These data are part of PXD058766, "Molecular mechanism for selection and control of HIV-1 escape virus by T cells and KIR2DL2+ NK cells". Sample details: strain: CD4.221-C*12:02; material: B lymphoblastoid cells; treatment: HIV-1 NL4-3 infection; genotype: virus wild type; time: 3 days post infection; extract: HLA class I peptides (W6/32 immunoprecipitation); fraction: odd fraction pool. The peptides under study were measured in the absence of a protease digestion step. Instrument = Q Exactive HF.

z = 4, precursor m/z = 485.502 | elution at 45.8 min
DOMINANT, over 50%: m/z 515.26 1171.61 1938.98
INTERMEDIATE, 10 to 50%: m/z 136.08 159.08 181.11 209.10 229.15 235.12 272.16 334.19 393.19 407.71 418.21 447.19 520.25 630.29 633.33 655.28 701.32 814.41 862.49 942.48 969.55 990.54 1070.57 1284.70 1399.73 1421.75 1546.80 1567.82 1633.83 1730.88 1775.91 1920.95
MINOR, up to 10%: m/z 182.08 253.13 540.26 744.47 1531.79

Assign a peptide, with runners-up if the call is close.
HAPSFDITKFRSNKQY (firm, 99%)

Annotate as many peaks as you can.
182.08  y1 +Y
942.48  y7
1070.57  y8 +K
1171.61  y9 +T
1284.70  y10 +I
1399.73  y11 +D
1546.80  y12 +F
1633.83  y13 +S
1730.88  y14 +P
209.10  b2 +HA
393.19  b4 +PS
540.26  b5 +F
655.28  b6 +D
181.11  a2
1938.98  parent
447.19  internal PSFD
136.08  immonium Y

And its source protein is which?
Xylosyl- and glucuronyltransferase LARGE1 (LARGE1, O95461, Homo sapiens), residues 708 to 723.

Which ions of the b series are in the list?
b2, b4, b5 and b6.